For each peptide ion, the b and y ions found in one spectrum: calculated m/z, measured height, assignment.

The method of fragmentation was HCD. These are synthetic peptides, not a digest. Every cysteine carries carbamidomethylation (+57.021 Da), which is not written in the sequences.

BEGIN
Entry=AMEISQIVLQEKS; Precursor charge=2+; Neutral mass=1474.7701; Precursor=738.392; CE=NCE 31
# Peak m/z,rel. int.,Ion
106.050,0.77,y(1)
203.085,65.67,b(2)
234.145,19.31,y(2)
332.127,100.00,b(3)
363.187,16.33,y(3)
445.212,13.26,b(4)
491.246,25.42,y(4)
516.290,0.88,y(9)^2
532.244,5.74,b(5)
572.832,0.61,y(10)^2
604.330,42.36,y(5)
660.302,8.33,b(6)
703.398,33.45,y(6)
773.386,8.47,b(7)
816.483,20.56,y(7)
872.455,5.05,b(8)
944.541,12.68,y(8)
985.539,1.26,b(9)
1031.573,54.35,y(9)
1144.657,18.60,y(10)
1242.640,0.74,b(11)
1273.700,14.94,y(11)
END

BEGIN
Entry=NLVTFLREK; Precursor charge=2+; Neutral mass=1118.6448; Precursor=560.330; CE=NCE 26
# Peak m/z,rel. int.,Ion
147.113,3.05,y(1)
228.134,56.59,b(2)
276.155,2.06,y(2)
327.203,37.79,b(3)
397.232,3.03,y(6)^2
428.250,4.85,b(4)
432.257,5.08,y(3)
446.766,28.54,y(7)^2
503.308,10.74,y(8)^2
545.341,9.63,y(4)
575.319,0.42,b(5)
688.403,0.42,b(6)
692.409,18.85,y(5)
793.457,100.00,y(6)
844.504,2.36,b(7)
892.525,70.46,y(7)
973.547,4.05,b(8)
1005.609,0.39,y(8)
END

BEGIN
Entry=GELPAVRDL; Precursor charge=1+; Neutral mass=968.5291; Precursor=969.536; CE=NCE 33
# Peak m/z,rel. int.,Ion
187.071,5.53,b(2)
300.155,14.58,b(3)
397.208,11.05,b(4)
403.230,8.07,y(3)
468.245,16.39,b(5)
502.298,4.72,y(4)
567.314,11.87,b(6)
670.388,36.94,y(6)
723.415,22.63,b(7)
783.472,100.00,y(7)
END

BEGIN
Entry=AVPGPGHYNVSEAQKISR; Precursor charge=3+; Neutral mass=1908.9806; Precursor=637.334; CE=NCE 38
# Peak m/z,rel. int.,Ion
171.113,35.84,b(2)
175.119,60.79,y(1)
252.169,9.08,y(4)^2
262.151,40.94,y(2)
351.716,15.00,y(6)^2
375.235,54.59,y(3)
447.217,10.42,b(9)^2
459.754,10.76,y(8)^2
503.330,63.38,y(4)
566.309,7.40,y(10)^2
631.389,37.35,y(5)
647.841,12.27,y(11)^2
702.426,70.17,y(6)
716.371,13.68,y(12)^2
744.881,11.32,y(13)^2
793.408,24.51,y(14)^2
821.918,27.25,y(15)^2
831.468,41.82,y(7)
870.445,28.42,y(16)^2
918.500,100.00,y(8)
1017.569,30.88,y(9)
1131.612,47.02,y(10)
1294.675,48.90,y(11)
1431.734,5.96,y(12)
1488.755,7.23,y(13)
END

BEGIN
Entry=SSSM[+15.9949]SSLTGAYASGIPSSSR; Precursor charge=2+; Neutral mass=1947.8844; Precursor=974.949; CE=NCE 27
# Peak m/z,rel. int.,Ion
175.119,1.70,y(1)
262.103,0.84,b(3)
262.151,2.03,y(2)
349.183,2.32,y(3)
409.139,3.88,b(4)
436.215,2.28,y(4)
496.171,2.47,b(5)
533.268,100.00,y(5)
583.203,2.00,b(6)
646.352,3.07,y(6)
696.287,3.25,b(7)
703.373,11.79,y(7)
770.884,0.42,y(16)^2
790.405,18.99,y(8)
797.335,4.30,b(8)
844.401,1.38,y(17)^2
854.356,1.64,b(9)
861.442,21.36,y(9)
887.917,1.24,y(18)^2
925.393,5.75,b(10)
931.433,0.48,y(19)^2
1024.506,24.66,y(10)
1088.456,3.22,b(11)
1095.543,8.86,y(11)
1152.564,34.30,y(12)
1159.494,2.71,b(12)
1246.526,1.57,b(13)
1253.612,34.50,y(13)
1303.547,1.86,b(14)
1366.696,9.27,y(14)
1416.631,8.29,b(15)
1453.728,6.43,y(15)
1540.760,5.83,y(16)
END